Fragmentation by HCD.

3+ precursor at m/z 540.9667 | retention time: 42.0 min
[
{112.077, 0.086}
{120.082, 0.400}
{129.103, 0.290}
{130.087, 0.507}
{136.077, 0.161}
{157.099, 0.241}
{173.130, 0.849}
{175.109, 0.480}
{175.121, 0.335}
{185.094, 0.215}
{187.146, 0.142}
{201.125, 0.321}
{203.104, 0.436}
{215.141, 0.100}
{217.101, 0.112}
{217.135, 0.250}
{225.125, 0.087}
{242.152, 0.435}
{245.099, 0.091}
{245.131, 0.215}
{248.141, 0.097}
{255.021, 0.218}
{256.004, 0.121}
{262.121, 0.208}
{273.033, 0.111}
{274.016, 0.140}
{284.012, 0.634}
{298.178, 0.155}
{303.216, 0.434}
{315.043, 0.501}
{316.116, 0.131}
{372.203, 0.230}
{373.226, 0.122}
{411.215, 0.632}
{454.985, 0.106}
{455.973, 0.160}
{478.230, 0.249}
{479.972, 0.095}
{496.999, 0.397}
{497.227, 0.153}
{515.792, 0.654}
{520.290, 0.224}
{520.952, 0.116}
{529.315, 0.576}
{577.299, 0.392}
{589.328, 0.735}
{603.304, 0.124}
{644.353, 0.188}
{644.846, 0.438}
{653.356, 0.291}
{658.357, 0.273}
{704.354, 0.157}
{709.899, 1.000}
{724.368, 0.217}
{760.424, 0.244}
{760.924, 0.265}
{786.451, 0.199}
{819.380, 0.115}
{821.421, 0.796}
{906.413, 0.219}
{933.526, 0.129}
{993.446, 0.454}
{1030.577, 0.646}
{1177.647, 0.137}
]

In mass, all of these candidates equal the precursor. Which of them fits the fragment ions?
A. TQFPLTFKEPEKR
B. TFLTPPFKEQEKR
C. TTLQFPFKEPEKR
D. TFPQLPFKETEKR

The answer is TTLQFPFKEPEKR, option C. b and y ions matched to peaks: 7 for A, 3 for B, 14 for C and 3 for D.

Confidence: 99%
Fragment annotation:
175.12,y1
303.22,y2
529.32,y4
658.36,y5
786.45,y6
933.53,y7
1030.58,y8
515.79,y8^2
1177.65,y9
589.33,y9^2
653.36,y10^2
709.90,y11^2
760.42,y12^2
203.10,b2
644.35,y10-H2O^2
644.85,y10-NH3^2
185.09,b2-H2O
298.18,b3-H2O
175.11,a2
187.15,int. TL-CO
215.14,int. TL
217.14,int. FP-CO
242.15,int. LQ
245.13,int. FP
373.23,int. PFK
120.08,Imm-F
760.92,y12^2 isotope